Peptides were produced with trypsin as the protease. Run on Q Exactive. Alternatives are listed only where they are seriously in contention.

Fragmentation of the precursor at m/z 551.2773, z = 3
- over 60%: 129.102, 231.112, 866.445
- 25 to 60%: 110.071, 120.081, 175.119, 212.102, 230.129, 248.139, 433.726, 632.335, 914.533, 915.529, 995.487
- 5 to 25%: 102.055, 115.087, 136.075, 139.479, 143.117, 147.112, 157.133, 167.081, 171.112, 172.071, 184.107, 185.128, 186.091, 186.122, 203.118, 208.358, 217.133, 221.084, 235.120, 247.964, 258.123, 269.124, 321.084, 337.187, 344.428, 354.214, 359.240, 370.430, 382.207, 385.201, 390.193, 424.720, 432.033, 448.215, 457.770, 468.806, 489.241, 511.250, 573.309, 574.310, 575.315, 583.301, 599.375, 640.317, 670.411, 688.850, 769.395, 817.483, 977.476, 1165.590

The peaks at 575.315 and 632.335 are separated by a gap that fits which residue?
gap=57.020; residue=glycine (G); residue mass=57.021

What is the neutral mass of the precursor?
1650.810 Da, i.e. (m/z − 1.00728) × 3.

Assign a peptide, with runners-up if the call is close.
QFPNGIEPHGTDALR - 99%

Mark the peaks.
175.119 = y1, 359.240 = y3, 575.315 = y5, 632.335 = y6, 769.395 = y7, 385.201 = y7++, 866.445 = y8, 433.726 = y8++, 995.487 = y9, 1165.590 = y11, 583.301 = y11++, 640.317 = y12++, 688.850 = y13++, 424.720 = y8-H2O++, 977.476 = y9-H2O, 489.241 = y9-H2O++, 258.123 = b2-H2O, 248.139 = a2, 143.117 = int. GI-CO, 157.133 = int. AL-CO, 171.112 = int. GI, 172.071 = int. NG, 184.107 = int. PN-CO, 185.128 = int. AL, 212.102 = int. PN, 235.120 = int. PH, 269.124 = int. PNG, 382.207 = int. PNGI, 511.250 = int. PNGIE, 102.055 = imm E, 110.071 = imm H, 120.081 = imm F

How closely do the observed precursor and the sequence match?
Referenced to the computed m/z of 551.2777, the error is -0.8 ppm.

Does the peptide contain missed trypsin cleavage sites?
No missed cleavages.